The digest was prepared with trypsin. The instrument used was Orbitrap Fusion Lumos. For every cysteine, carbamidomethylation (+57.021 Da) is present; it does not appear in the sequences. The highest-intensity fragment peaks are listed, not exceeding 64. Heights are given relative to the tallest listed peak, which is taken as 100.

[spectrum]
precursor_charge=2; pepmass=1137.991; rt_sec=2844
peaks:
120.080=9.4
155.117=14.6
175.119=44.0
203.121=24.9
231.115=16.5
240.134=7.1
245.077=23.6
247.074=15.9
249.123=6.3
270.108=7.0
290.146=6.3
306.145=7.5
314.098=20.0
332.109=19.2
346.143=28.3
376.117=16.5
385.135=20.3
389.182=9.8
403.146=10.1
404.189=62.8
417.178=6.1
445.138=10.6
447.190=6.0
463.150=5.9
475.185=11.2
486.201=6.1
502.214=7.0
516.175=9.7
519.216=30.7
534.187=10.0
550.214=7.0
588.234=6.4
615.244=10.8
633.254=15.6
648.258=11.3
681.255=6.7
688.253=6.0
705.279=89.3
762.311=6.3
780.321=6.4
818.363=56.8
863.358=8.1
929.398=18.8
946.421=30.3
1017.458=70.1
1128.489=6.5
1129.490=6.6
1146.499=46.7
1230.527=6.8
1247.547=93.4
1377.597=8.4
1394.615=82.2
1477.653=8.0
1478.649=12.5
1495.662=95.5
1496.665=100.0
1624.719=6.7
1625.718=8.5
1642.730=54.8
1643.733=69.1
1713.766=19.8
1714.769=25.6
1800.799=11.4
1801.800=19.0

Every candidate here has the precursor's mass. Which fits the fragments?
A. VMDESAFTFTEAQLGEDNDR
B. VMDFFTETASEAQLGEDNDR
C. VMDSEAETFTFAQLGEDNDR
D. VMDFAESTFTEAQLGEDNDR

Choice A (VMDESAFTFTEAQLGEDNDR). Match counts for b and y ions: 22 for A, 13 for B, 16 for C and 17 for D.

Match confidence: 99%
Fragment matches: 175.119 y1+ | 290.146 y2+ | 404.189 y3+ | 519.216 y4+ | 648.258 y5+ | 705.279 y6+ | 818.363 y7+ | 946.421 y8+ | 1017.458 y9+ | 1146.499 y10+ | 1247.547 y11+ | 1394.615 y12+ | 1495.662 y13+ | 1642.730 y14+ | 1713.766 y15+ | 1800.799 y16+ | 231.115 b2+ | 346.143 b3+ | 475.185 b4+ | 633.254 b6+ | 780.321 b7+ | 1129.490 b10+ | 688.253 y6-NH3+ | 929.398 y8-NH3+ | 1128.489 y10-H2O+ | 1230.527 y11-NH3+ | 1377.597 y12-NH3+ | 1477.653 y13-H2O+ | 1478.649 y13-NH3+ | 1624.719 y14-H2O+ | 1625.718 y14-NH3+ | 615.244 b6-H2O+ | 762.311 b7-H2O+ | 863.358 b8-H2O+ | 203.121 a2+ | 447.190 a4+ | 245.077 internal-DE | 247.074 internal-MD | 249.123 internal-FT | 306.145 internal-SAF | 314.098 internal-DES-H2O | 332.109 internal-DES | 376.117 internal-MDE | 403.146 internal-DESA | 463.150 internal-MDES | 120.080 imm F | 1496.665 y13+ iso1 | 1643.733 y14+ iso1 | 1714.769 y15+ iso1 | 1801.800 y16+ iso1